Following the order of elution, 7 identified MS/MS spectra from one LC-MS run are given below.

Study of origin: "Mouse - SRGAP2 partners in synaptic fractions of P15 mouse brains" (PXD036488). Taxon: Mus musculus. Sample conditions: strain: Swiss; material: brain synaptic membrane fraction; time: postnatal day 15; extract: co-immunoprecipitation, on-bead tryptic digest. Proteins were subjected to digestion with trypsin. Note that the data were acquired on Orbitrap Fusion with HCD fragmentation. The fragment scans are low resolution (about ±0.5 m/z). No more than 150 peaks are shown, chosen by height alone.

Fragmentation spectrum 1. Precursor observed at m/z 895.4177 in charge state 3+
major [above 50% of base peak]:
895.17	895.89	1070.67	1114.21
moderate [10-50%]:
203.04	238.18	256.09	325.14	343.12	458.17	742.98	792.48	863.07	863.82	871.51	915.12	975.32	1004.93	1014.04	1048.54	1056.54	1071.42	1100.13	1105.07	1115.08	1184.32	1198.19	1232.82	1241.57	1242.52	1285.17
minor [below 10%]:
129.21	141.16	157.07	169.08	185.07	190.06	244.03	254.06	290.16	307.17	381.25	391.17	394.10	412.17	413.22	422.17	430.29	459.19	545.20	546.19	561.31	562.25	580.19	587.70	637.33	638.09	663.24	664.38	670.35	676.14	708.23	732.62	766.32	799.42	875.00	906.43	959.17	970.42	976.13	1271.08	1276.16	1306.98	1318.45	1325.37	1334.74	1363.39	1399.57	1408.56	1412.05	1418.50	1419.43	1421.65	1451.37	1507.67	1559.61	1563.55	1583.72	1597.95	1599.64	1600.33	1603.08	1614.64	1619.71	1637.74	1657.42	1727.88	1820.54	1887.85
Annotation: {"185.07": "y_2-H2O+", "203.04": "y_2+", "290.16": "y_3+", "343.12": "y_4-H2O+", "458.17": "y_5+", "459.19": "y_5+ 13C", "545.20": "y_6+", "546.19": "y_6+ 13C", "742.98": "b_23+++", "792.48": "b_16++", "871.51": "b_18++", "915.12": "b_19++", "975.32": "b_11+", "976.13": "b_11+ 13C", "1014.04": "b_21++", "1056.54": "y_21++", "1070.67": "b_22++", "1105.07": "b_23-H2O++", "1114.21": "b_23++", "1198.19": "b_25++", "1232.82": "b_26-H2O++", "1241.57": "b_26++", "1276.16": "b_27-H2O++", "1285.17": "b_27++", "1583.72": "b_16+"}
Proposed sequence: GGGSRTGSLSDYSRSDASSPTISPASSP, probability 0.90
Calculated monoisotopic mass: 2683.2321 Da | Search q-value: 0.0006

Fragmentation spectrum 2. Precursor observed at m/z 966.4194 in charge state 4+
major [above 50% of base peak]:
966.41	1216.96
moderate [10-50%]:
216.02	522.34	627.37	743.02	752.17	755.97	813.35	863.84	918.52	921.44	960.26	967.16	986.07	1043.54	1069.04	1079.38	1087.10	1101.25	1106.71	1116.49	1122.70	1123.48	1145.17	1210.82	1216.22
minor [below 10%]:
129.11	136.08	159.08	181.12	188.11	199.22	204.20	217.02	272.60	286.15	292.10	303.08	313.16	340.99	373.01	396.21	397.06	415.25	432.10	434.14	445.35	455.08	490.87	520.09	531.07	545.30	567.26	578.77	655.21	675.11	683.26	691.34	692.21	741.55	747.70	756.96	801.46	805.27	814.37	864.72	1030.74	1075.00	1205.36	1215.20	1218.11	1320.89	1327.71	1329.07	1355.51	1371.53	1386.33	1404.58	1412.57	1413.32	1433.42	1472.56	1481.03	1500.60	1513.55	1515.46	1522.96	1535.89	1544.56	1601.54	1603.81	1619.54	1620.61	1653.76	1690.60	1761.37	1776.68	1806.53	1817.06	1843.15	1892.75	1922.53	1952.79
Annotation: {"136.08": "Imm-Y", "188.11": "a_2+", "199.22": "b_2-NH3+", "216.02": "b_2+", "286.15": "b_3-NH3+", "303.08": "b_3+", "415.25": "b_4-NH3+", "432.10": "b_4+", "522.34": "y_10++", "545.30": "b_5+", "627.37": "y_12++", "692.21": "y_13++", "743.02": "y_21-H2O+++ or y_21-NH3+++", "755.97": "y_14++", "813.35": "y_15++", "863.84": "y_16++", "921.44": "y_17++", "986.07": "y_18++", "1043.54": "y_10+", "1069.04": "b_19++", "1087.10": "y_20++", "1122.70": "y_21++", "1216.96": "y_33+++", "1433.42": "b_12+", "1544.56": "y_28++", "1601.54": "b_14-H2O+", "1619.54": "b_14+", "1620.61": "b_14+ 13C", "1690.60": "b_15+", "1892.75": "b_17+"}
Proposed sequence: SQSELDDQHDYDSVASDEDTDQEPLPSAGATRNNR, probability 0.99
Calculated monoisotopic mass: 3861.6434 Da | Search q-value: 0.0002

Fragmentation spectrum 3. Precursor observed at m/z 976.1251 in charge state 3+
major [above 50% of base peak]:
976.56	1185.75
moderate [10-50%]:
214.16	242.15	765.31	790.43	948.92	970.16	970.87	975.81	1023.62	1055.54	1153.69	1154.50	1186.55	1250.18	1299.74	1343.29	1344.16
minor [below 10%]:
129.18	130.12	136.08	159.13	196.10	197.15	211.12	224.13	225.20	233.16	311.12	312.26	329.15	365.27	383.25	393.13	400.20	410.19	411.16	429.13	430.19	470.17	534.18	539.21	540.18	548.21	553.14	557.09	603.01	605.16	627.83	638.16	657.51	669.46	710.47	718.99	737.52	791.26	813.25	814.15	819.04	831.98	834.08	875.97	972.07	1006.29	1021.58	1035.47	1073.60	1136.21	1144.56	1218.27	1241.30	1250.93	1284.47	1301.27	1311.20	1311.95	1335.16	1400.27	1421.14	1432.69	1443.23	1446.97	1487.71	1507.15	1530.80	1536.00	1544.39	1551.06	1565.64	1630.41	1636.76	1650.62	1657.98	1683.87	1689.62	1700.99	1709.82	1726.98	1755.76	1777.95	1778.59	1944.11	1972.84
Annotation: {"136.08": "Imm-Y", "214.16": "a_2+", "224.13": "b_2-H2O+", "225.20": "b_2-NH3+", "242.15": "b_2+", "311.12": "b_3-H2O+", "329.15": "b_3+", "383.25": "y_3-NH3+", "400.20": "y_3+", "410.19": "b_4-H2O+", "411.16": "b_4-NH3+", "539.21": "b_5-H2O+", "718.99": "y_13++", "790.43": "y_6+", "819.04": "y_15++", "970.16": "p-H2O+++", "1055.54": "y_19++", "1144.56": "b_10-NH3+", "1185.75": "y_21++", "1250.18": "y_22++", "1299.74": "y_23++", "1343.29": "y_24++", "1636.76": "y_15+"}
Proposed sequence: QLSVEPYSQEEAERAAGM[+15.9949]GSYVQPQR, probability 0.90
Calculated monoisotopic mass: 2925.3563 Da | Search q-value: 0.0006

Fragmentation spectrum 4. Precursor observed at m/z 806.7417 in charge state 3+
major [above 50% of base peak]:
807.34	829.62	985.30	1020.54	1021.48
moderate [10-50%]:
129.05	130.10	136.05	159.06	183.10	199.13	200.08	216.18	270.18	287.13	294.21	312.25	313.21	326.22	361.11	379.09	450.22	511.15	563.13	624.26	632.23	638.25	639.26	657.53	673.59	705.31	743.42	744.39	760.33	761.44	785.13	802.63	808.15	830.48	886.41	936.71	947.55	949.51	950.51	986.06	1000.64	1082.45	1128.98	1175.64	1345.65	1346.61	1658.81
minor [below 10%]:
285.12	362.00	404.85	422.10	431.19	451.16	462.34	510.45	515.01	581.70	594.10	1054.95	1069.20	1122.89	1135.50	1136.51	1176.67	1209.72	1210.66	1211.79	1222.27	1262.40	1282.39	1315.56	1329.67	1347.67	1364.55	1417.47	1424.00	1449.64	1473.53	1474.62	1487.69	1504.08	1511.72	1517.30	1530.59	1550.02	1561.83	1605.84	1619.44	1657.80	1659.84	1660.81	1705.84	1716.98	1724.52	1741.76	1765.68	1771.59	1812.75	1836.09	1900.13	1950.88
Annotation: {"129.05": "y_1-H2O+", "136.05": "Imm-Y", "216.18": "y_4++", "361.11": "b_3-H2O+", "379.09": "b_3+", "431.19": "y_4+", "450.22": "b_4+", "451.16": "b_4+ 13C", "462.34": "y_10++", "632.23": "y_7+", "673.59": "y_14++", "743.42": "b_7-H2O+ or y_9-NH3+", "760.33": "y_9+", "829.62": "y_18++", "886.41": "y_19++", "936.71": "y_20++", "985.30": "y_21++", "1020.54": "y_11+", "1021.48": "y_11+ 13C", "1135.50": "y_12+", "1136.51": "b_24++", "1345.65": "y_14+", "1657.80": "y_18+", "1658.81": "b_16+", "1659.84": "b_16+ 13C"}
Proposed sequence: YSQAPTLPSGAPLDPYGAGSGRAGK, probability 0.99
Calculated monoisotopic mass: 2417.1975 Da | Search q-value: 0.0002

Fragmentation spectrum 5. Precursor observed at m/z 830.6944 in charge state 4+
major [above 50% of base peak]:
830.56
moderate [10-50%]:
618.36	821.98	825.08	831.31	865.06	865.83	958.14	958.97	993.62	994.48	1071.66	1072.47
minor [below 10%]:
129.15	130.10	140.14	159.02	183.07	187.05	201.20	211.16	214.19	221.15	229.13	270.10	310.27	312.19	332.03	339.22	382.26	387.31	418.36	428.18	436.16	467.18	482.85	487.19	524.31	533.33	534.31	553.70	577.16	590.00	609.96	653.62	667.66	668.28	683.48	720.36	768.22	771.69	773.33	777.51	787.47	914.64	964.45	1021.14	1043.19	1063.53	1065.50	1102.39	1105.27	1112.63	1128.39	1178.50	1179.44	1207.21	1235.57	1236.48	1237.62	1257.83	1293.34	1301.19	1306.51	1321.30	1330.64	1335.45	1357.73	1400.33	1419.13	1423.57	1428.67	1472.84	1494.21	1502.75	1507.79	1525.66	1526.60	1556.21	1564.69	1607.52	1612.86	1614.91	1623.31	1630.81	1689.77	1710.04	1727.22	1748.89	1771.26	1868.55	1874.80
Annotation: {"129.15": "y_1-H2O+", "159.02": "Imm-W", "214.19": "b_2+", "382.26": "b_4+", "418.36": "b_8++", "482.85": "b_9++", "533.33": "b_10++", "577.16": "y_15+++", "590.00": "b_11++", "618.36": "b_12++", "668.28": "b_13++", "720.36": "b_7+", "787.47": "b_16-H2O++", "865.06": "y_15++", "914.64": "y_16++", "958.14": "y_17++", "964.45": "b_9+", "993.62": "y_18++", "1043.19": "y_19++", "1065.50": "b_10+", "1071.66": "y_20++", "1128.39": "y_21++", "1235.57": "b_12+", "1236.48": "b_12+ 13C"}
Proposed sequence: GRPAPLQDETLGVASVPSQWRSVQGIRGETK, probability 0.90
Calculated monoisotopic mass: 3318.7433 Da | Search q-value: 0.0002

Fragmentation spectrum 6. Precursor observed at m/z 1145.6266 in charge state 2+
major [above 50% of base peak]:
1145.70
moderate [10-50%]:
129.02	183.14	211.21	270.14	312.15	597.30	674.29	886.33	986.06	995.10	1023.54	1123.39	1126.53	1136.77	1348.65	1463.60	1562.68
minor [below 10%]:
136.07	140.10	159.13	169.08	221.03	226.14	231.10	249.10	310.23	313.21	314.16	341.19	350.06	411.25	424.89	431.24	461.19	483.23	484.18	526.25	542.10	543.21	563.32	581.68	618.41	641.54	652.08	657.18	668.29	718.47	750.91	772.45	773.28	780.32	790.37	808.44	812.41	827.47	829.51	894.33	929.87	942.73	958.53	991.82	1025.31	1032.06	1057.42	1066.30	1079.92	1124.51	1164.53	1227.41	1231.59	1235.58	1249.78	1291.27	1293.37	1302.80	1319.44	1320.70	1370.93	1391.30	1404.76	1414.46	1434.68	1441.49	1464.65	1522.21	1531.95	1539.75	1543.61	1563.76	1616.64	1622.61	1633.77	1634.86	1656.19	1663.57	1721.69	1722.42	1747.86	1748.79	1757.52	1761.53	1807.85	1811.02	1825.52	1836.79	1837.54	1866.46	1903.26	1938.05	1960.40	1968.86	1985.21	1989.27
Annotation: {"136.07": "Imm-Y", "526.25": "y_5-NH3+", "543.21": "y_5+", "674.29": "b_6+", "827.47": "y_8+", "886.33": "b_8+", "995.10": "b_18++", "1023.54": "b_19++", "1126.53": "y_11+", "1136.77": "p-H2O++", "1164.53": "b_10+", "1235.58": "b_11+", "1348.65": "b_12+", "1404.76": "y_13+", "1463.60": "b_13+", "1464.65": "b_13+ 13C", "1562.68": "b_14+", "1563.76": "b_14+ 13C", "1633.77": "b_15+", "1634.86": "b_15+ 13C", "1747.86": "b_16+", "1748.79": "b_16+ 13C"}
Proposed sequence: AYVRLAPDYDALDVANKIGII, probability 0.99
Calculated monoisotopic mass: 2289.2369 Da | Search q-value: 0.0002

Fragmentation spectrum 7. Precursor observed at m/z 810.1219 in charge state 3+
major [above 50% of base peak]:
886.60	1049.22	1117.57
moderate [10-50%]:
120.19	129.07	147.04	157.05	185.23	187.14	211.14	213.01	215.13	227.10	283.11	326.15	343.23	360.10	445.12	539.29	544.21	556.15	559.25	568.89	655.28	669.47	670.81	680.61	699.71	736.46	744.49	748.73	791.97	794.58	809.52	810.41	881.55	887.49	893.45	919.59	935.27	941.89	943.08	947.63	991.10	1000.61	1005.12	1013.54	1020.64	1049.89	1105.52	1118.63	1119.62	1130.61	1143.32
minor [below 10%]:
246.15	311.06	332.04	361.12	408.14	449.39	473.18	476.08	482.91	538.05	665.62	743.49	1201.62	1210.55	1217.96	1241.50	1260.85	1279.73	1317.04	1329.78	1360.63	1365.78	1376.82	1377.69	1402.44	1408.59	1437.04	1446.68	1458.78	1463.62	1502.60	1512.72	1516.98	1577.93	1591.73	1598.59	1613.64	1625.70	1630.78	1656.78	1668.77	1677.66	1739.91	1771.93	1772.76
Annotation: {"120.19": "Imm-F", "129.07": "y_1-H2O+", "147.04": "y_1+", "157.05": "a_2+", "185.23": "b_2+", "332.04": "b_3+", "544.21": "b_5+", "559.25": "y_14+++ or y_9++", "665.62": "y_11++", "736.46": "b_7-H2O+", "794.58": "y_6+", "886.60": "y_15++", "943.08": "y_16++", "1000.61": "y_17++", "1020.64": "y_8+", "1049.22": "y_18++", "1117.57": "y_9+", "1118.63": "y_9+ 13C", "1329.78": "y_11+", "1408.59": "b_13+", "1458.78": "y_12+", "1771.93": "y_15+", "1772.76": "y_15+ 13C"}
Proposed sequence: LAFPDLPESELVPLITRNYLK, probability 0.99
Calculated monoisotopic mass: 2427.3413 Da | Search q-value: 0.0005